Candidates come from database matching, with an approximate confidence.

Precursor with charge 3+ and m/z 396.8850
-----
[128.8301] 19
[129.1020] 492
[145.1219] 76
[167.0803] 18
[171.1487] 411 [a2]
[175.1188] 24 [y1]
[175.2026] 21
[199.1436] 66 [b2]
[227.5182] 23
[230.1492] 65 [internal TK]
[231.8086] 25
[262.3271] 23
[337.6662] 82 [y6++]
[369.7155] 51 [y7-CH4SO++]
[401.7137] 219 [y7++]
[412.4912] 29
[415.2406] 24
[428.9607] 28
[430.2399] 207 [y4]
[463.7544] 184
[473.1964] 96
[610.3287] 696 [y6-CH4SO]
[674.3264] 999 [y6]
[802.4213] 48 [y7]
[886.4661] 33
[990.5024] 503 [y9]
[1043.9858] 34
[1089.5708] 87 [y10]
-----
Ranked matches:
* VVSTKPM[Oxidation]PGTR - 0.99
Mods: oxidation on M7
Theoretical neutral mass: 1187.6332 Da
Cleavages seen: 6 of 10
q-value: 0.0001
Neutral mass: 1187.633 Da
Stretches of unproven order: S3-T4, P6-M7, P8-T10

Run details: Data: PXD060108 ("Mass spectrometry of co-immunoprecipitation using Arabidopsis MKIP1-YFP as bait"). The biological source of the sample is Arabidopsis thaliana. Co-immunoprecipitation with anti-YFP beads coupled to shotgun proteomics was used to identify proteins bound to the plastid protein MKIP1 in Arabidopsis lines expressing MKIP1-YFP, with untransformed wild-type (Col-0) plants as controls. Three independent experiments with multiple replicate plants were analysed separately. Sample details: strain: Col-0; extract: anti-YFP co-immunoprecipitate. The digestion used trypsin. These spectra were measured on Q Exactive. Charge deconvolution was applied to those fragments whose charge was readable.